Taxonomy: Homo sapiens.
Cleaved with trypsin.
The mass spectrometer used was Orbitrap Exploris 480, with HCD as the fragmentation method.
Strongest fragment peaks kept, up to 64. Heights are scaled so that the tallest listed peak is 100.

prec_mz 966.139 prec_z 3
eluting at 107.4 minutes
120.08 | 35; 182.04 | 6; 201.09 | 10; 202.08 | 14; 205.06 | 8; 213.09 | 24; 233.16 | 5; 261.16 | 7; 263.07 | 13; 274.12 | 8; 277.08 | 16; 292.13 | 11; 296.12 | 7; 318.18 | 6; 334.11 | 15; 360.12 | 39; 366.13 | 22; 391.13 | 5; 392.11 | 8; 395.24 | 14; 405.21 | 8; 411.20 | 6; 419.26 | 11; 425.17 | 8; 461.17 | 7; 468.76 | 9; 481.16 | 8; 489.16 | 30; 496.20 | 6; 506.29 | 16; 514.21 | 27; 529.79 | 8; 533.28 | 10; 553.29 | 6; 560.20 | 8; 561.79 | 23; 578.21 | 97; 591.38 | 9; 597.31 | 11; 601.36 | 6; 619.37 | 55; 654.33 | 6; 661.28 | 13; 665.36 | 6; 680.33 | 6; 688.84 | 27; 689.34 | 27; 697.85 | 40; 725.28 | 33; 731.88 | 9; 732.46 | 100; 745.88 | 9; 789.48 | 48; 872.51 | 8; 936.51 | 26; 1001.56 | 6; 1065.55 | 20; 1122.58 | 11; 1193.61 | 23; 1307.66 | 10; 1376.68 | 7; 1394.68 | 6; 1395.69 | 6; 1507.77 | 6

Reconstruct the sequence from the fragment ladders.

A neutral mass of 2895.395 Da follows from the precursor at m/z 966.139 with charge 3+.

The y-ion series, read from the C-terminus, with a start of 19.018 (water plus a proton):
y? 366.13: +347.11 = a gap of unknown composition
y? 481.16: +115.03 = D
y? 578.21: +97.05 = P
y? 725.28: +147.07 = F
From the end of the y ladder to the whole peptide (MH+): 2171.12 = a gap of unknown composition

With a proton (1.007) as the starting point, the b ladder from the N-terminus reads:
b1 419.26: +418.25 = N with the terminal +304.21
b2 506.29: +87.03 = S
b3 619.37: +113.08 = L/I
b4 732.46: +113.09 = L/I
b5 789.48: +57.02 = G
b6 936.51: +147.03 = M(+15.99)
b7 1065.55: +129.04 = E
b8 1122.58: +57.03 = G
b9 1193.61: +71.03 = A
b10 1307.66: +114.05 = N
b11 1394.68: +87.02 = S
b12 1507.77: +113.09 = L/I

Across the two ladders, b 1507.77 to the complement of y 725.28: 664.36 = a gap of unknown composition

Sequence with mass gaps: [TMTpro]-NSLLGM[Oxidation]EGANSL(664.36 Da)FPD(347.11 Da). L = Leu or Ile.

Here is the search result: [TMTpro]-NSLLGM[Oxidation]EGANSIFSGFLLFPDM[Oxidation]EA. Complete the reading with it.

FSGFLL weighs 664.358, for the gap of 664.36.
M[Oxidation]EA weighs 347.115, for the gap of 347.11.
Its calculated mass is 2895.400 Da, and the precursor gives 2895.395.

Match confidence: 99%
Peaks accounted for: 120.08 [Imm-F], 201.09 [y2-H2O+], 202.08 [int(NS)], 205.06 [int(GM[Oxidation])], 213.09 [int(PD)], 233.16 [int(IF-CO)], 261.16 [int(IF)], 263.07 [int(DM[Oxidation])], 274.12 [int(FSG-H2O)], 277.08 [int(M[Oxidation]E)], 292.13 [int(FSG)], 318.18 [int(GFL)], 334.11 [int(GM[Oxidation]E)], 360.12 [int(PDM[Oxidation])], 366.13 [y3+], 391.13 [int(GM[Oxidation]EG)], 392.11 [int(DM[Oxidation]E)], 405.21 [int(IFSG)], 419.26 [b1+], 481.16 [y4+], 489.16 [int(PDM[Oxidation]E)], 506.29 [b2+], 514.21 [y5-CH4SO+], 560.20 [y5-H2O+], 578.21 [y5+], 591.38 [a3+], 601.36 [b3-H2O+], 619.37 [b3+], 661.28 [y6-CH4SO+], 725.28 [y6+], 732.46 [b4+], 789.48 [b5+], 872.51 [b6-CH4SO+], 936.51 [b6+], 1001.56 [b7-CH4SO+], 1065.55 [b7+], 1122.58 [b8+], 1193.61 [b9+], 1307.66 [b10+], 1376.68 [b11-H2O+], 1394.68 [b11+], 1395.69 [b11+ iso1], 1507.77 [b12+]